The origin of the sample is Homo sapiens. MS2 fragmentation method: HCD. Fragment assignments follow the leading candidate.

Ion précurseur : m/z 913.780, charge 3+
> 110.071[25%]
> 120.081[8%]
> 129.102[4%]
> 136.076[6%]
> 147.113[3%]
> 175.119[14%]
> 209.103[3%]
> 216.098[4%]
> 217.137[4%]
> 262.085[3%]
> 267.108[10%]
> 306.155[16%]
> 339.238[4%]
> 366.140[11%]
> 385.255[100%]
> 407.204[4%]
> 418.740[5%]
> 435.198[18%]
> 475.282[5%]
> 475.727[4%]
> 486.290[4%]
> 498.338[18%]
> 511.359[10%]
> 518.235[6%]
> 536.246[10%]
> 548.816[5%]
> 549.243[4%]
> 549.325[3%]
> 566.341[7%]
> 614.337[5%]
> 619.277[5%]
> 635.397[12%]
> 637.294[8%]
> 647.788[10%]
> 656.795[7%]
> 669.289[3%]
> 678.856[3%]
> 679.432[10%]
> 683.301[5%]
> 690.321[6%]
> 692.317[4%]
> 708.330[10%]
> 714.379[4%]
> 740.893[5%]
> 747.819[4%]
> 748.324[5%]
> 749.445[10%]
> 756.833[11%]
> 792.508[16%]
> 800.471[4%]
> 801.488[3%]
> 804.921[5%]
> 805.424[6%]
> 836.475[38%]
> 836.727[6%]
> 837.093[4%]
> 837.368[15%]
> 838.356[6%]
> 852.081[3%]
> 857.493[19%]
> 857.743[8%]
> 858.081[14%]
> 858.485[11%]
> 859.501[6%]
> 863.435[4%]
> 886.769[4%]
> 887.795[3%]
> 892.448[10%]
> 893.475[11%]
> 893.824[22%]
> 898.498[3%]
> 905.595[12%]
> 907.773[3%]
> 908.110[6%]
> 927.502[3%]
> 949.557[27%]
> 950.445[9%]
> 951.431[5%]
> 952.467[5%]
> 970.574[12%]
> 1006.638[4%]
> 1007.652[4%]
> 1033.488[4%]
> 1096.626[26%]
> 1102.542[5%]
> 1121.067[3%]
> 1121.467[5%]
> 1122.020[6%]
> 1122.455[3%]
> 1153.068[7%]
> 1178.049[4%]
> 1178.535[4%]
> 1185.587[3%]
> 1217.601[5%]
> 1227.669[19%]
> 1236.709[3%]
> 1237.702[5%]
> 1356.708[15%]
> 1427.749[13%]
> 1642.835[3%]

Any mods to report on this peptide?
Yes. What should be reported: oxidation on M10.

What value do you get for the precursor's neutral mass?
2738.318 Da. Working: subtract the proton mass 1.00728 from the m/z, then multiply by 3.

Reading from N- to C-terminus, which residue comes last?
That is arginine (R).

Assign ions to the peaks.
110.071 immonium H | 120.081 immonium F | 175.119 y1 | 209.103 int. AH | 216.098 int. NT | 262.085 int. M[Oxidation]N | 267.108 int. HE | 306.155 b3 | 385.255 y3 | 407.204 a4 | 418.740 y7++ | 435.198 b4 | 475.282 y8++ | 475.727 b9++ | 498.338 y4 | 518.235 b5-H2O | 536.246 b5 | 548.816 y9++ | 614.337 y10++ | 619.277 b6-H2O | 635.397 y5 | 637.294 b6 | 647.788 b12-H2O++ | 656.795 b12++ | 678.856 y11++ | 690.321 b7-H2O | 692.317 b13++ | 708.330 b7 | 714.379 y12++ | 748.324 b14-NH3++ | 749.445 y6 | 756.833 b14++ | 836.475 y7 | 837.368 b8 | 857.743 y22+++ | 858.081 y22+++ 13C | 892.448 precursor-CH4SO+++ | 907.773 precursor-H2O+++ | 908.110 precursor-NH3+++ | 949.557 y8 | 1033.488 b10-CH4SO | 1096.626 y9 | 1102.542 y19++ | 1121.067 y20-CH4SO++ | 1153.068 y20++ | 1178.049 b21++ | 1185.587 y21-CH4SO++ | 1217.601 y21++ | 1227.669 y10 | 1356.708 y11 | 1427.749 y12 | 1642.835 y14

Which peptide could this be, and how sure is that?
{"PAHETTAELM[Oxidation]NTAEMFLSNHIPLR": 0.99}